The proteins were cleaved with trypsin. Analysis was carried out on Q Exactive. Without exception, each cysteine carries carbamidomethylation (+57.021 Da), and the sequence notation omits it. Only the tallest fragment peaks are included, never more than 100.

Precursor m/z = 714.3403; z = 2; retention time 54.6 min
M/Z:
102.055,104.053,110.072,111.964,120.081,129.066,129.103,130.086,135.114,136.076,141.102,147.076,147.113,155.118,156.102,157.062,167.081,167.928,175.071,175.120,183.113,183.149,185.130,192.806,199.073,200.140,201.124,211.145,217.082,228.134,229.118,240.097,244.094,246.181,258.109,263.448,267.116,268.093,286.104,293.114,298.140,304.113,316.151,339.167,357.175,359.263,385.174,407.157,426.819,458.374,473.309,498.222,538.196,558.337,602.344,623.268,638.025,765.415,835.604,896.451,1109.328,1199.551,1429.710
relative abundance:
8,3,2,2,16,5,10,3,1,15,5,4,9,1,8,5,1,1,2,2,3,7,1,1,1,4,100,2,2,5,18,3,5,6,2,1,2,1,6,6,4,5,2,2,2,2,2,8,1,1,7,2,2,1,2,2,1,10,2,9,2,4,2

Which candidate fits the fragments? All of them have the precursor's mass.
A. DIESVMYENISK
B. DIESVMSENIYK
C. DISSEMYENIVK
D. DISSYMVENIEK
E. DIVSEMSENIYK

DISSEMYENIVK, candidate C. The counts of b and y ions that match are 3 for A, 3 for B, 8 for C, 4 for D and 3 for E.

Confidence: 0.99
Peak identities: y1 at 147.11, y2 at 246.18, y3 at 359.26, y4 at 473.31, y6 at 765.42, y7 at 896.45, b2 at 229.12, b3 at 316.15, y1-18 at 129.10, y1-17 at 130.09, b3-18 at 298.14, b4-18 at 385.17, a2 at 201.12, int(SS-28) at 147.08, int(SS-18) at 157.06, int(SS) at 175.07, int(SE-18) at 199.07, int(NI-28) at 200.14, int(SE) at 217.08, int(NI) at 228.13, int(EN) at 244.09, int(SSE-18) at 286.10, int(YE) at 293.11, int(SSE) at 304.11, int(ENI-18) at 339.17, int(ENI) at 357.18, int(YEN) at 407.16, int(MYEN) at 538.20, imm. E at 102.06, imm. M at 104.05, imm. Y at 136.08